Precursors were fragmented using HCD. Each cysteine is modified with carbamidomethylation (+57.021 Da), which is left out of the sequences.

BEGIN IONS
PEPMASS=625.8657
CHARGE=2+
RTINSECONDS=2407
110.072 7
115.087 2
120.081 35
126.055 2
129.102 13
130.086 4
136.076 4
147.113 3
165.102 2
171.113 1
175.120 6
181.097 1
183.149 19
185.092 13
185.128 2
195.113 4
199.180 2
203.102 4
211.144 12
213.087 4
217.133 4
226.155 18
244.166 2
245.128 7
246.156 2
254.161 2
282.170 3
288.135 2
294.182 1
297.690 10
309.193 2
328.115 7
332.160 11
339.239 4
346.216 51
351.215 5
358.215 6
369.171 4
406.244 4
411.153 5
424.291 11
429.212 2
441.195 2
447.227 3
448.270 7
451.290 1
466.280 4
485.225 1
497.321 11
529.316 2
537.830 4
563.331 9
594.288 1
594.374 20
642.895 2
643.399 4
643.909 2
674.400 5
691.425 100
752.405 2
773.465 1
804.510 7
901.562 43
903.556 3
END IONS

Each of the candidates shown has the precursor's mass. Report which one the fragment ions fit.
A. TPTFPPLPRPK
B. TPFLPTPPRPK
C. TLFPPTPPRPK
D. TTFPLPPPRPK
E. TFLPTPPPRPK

Selected: D, TTFPLPPPRPK.

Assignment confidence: secure
Assigned peaks: 147.11 y1, 244.17 y2, 497.32 y4, 594.37 y5, 297.69 y5^2, 691.43 y6, 346.22 y6^2, 804.51 y7, 901.56 y8, 451.29 y8^2, 203.10 b2, 447.23 b4, 129.10 y1-H2O, 130.09 y1-NH3, 226.16 y2-H2O, 674.40 y6-NH3, 185.09 b2-H2O, 332.16 b3-H2O, 429.21 b4-H2O, 183.15 PL-CO internal, 195.11 PP internal, 211.14 PL internal, 217.13 FP-CO internal, 245.13 FP internal, 254.16 PR internal, 351.22 PPR internal, 358.22 FPL internal, 448.27 PPPR internal, 120.08 immonium F